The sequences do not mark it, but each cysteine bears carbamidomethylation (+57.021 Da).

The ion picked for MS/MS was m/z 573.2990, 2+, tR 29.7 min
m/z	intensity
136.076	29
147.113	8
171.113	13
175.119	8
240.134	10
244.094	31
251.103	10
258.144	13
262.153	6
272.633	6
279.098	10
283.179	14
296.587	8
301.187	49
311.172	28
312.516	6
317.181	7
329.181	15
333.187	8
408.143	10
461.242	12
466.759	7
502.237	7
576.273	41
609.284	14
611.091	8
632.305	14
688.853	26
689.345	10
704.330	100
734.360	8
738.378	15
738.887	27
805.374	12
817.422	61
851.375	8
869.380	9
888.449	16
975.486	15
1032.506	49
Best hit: IGSALQDQASR - 0.99
Modified residues: none
Formula: C46H80N16O18
Explained intensity: 63%
Measured neutral mass: 1144.583 Da
Order taken from the database: none
Explained peaks: b2 171.11 | y1 175.12 | b3-H2O 240.13 | int(QD) 244.09 | b3 258.14 | y2 262.15 | a4 301.19 | b4-H2O 311.17 | b4 329.18 | y3 333.19 | y4 461.24 | y5 576.27 | y6 704.33 | y7 817.42 | y8 888.45 | y9 975.49 | y10 1032.51

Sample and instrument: Derived from Homo sapiens. Spectra were acquired by HCD fragmentation.